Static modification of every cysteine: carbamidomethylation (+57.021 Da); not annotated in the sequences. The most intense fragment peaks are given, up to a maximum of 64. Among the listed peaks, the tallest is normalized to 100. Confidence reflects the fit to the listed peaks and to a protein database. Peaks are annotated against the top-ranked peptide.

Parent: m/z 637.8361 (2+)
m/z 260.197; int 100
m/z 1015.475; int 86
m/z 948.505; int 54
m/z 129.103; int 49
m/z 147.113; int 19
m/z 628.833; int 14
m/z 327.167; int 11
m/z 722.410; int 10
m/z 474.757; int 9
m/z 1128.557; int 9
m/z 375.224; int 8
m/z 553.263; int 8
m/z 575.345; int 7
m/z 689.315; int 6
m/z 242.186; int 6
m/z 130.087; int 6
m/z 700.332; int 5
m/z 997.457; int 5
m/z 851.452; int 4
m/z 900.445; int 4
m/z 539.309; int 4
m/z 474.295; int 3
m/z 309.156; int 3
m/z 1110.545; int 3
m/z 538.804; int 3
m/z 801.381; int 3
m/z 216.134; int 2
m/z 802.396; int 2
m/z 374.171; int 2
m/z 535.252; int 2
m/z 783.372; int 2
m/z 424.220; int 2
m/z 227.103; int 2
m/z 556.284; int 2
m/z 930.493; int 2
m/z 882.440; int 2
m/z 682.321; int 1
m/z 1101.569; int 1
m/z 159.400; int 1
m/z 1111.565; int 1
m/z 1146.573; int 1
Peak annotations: 147.113 [y1 +K], 260.197 [y2 +L], 375.224 [y3 +D], 474.295 [y4 +V], 575.345 [y5 +T], 722.410 [y6 +F], 851.452 [y7 +E], 948.505 [y8 +P], 474.757 [y8++], 538.804 [y9++ +K], 327.167 [b3 +[Gln->pyro-Glu]-QSK], 424.220 [b4 +P], 553.263 [b5 +E], 700.332 [b6 +F], 801.381 [b7 +T], 900.445 [b8 +V], 1015.475 [b9 +D], 1128.557 [b10 +L], 129.103 [y1-H2O], 130.087 [y1-NH3], 242.186 [y2-H2O], 930.493 [y8-H2O], 309.156 [b3-H2O], 535.252 [b5-H2O], 682.321 [b6-H2O], 783.372 [b7-H2O], 882.440 [b8-H2O], 997.457 [b9-H2O], 1110.545 [b10-H2O], 628.833 [p-H2O++], 216.134 [internal-SK], 227.103 [internal-PE], 374.171 [internal-PEF], 689.315 [internal-PEFTVD], 539.309 [y9++ isotope]
Ranking:
1) [Gln->pyro-Glu]-QSKPEFTVDLK 0.99
Monoisotopic mass: 1273.6554 Da
Precursor mass error: +1.7 ppm
Matched intensity: 98%
Source protein: Rho GTPase-activating protein 12 (ARHGAP12, Q8IWW6)
Residues the ladder does not order: Q1-S2

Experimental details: Sampled organism(s): Homo sapiens. Ion dissociation was performed by HCD.